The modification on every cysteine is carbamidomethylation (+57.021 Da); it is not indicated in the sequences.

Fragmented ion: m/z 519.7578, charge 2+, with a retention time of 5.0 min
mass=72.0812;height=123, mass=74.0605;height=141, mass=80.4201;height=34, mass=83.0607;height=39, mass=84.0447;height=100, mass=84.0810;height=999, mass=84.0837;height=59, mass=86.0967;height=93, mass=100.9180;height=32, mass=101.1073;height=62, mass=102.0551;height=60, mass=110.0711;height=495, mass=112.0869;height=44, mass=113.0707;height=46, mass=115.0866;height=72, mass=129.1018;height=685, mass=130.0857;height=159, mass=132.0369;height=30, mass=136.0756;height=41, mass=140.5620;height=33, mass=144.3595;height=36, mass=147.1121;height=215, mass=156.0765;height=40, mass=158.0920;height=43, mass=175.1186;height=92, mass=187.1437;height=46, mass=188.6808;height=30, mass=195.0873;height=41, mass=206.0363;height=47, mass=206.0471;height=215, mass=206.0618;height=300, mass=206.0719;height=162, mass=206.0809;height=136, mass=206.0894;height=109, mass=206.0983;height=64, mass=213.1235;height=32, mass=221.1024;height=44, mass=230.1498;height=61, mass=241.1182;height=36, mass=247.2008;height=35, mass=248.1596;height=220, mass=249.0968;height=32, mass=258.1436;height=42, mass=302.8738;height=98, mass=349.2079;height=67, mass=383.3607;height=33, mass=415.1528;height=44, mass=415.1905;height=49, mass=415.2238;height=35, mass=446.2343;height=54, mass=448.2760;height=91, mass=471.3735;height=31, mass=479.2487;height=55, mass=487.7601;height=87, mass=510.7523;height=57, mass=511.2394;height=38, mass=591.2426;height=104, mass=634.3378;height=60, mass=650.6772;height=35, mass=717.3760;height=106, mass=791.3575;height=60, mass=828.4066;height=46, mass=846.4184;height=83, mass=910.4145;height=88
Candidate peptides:
* KEM(ox)ADVTTK (0.99)
Calculated mass: 1037.5063 Da
Precursor error: -5.1 ppm
Matched intensity: 56%
Bonds covered: 7 of 8
Protein match: Titin (Ttn, A2ASS6)
Order not fixed by the main ion series: A4-D5
Annotation:
* 72.0812 = imm V
* 74.0605 = imm T
* 84.0447 = imm E-H2O
* 84.0810 = imm K-NH3
* 101.1073 = a(1)
* 102.0551 = imm E
* 129.1018 = y(1)-H2O
* 130.0857 = y(1)-NH3
* 147.1121 = y(1)
* 230.1498 = a(2)
* 241.1182 = b(2)-NH3
* 248.1596 = y(2)
* 258.1436 = b(2)
* 349.2079 = y(3)
* 448.2760 = y(4)
* 487.7601 = prec-CH4SO++
* 510.7523 = prec-H2O++
* 591.2426 = b(5)
* 634.3378 = y(6)
* 717.3760 = y(7)-CH4SO
* 791.3575 = b(7)
* 828.4066 = b(8)-CH4SO
* 846.4184 = y(8)-CH4SO
* 910.4145 = y(8)

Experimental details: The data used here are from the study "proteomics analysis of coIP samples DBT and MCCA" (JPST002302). The sample was prepared from Mus musculus. Conditions of this sample: genotype: wild type; treatment: anti-MCCA antibody pull-down. The sample was digested using trypsin. Instrument: Q Exactive, HCD.